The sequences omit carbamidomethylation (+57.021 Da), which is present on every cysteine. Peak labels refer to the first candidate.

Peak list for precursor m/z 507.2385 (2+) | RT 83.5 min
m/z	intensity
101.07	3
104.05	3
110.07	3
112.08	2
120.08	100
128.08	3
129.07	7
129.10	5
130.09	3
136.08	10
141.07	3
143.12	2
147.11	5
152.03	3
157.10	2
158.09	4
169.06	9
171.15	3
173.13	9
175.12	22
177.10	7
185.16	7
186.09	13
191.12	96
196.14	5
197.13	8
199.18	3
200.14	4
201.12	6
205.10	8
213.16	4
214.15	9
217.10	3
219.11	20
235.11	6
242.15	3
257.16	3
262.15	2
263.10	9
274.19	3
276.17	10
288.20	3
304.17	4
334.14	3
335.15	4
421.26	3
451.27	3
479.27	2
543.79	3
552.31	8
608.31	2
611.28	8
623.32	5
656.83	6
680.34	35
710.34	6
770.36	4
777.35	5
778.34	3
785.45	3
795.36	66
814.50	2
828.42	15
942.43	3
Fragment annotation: 175.12 is y1; 274.19 is y2; 421.26 is y3; 623.32 is y5; 680.34 is y6; 795.36 is y7; 942.43 is y8; 219.11 is b2; 334.14 is b3; 158.09 is y1-NH3; 257.16 is y2-NH3; 777.35 is y7-H2O; 778.34 is y7-NH3; 191.12 is a2; 217.10 is SF-H2O internal; 235.11 is SF internal; 263.10 is FD internal; 120.08 is imm F
Best match: AFDGDSFVR
P(correct): 0.99
Molecular formula: C45H64N12O15 | Precursor mass error: +1.0 ppm | Matched intensity: 62% | Bonds covered: 7 of 8 | Protein: IgGFc-binding protein (FCGBP, Q9Y6R7)

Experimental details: The analysed material came from Homo sapiens. Recorded for this sample: material: colorectal tissue, microdissected cells (FFPE); clinical group: adenoma. The experiment used HCD for fragmentation.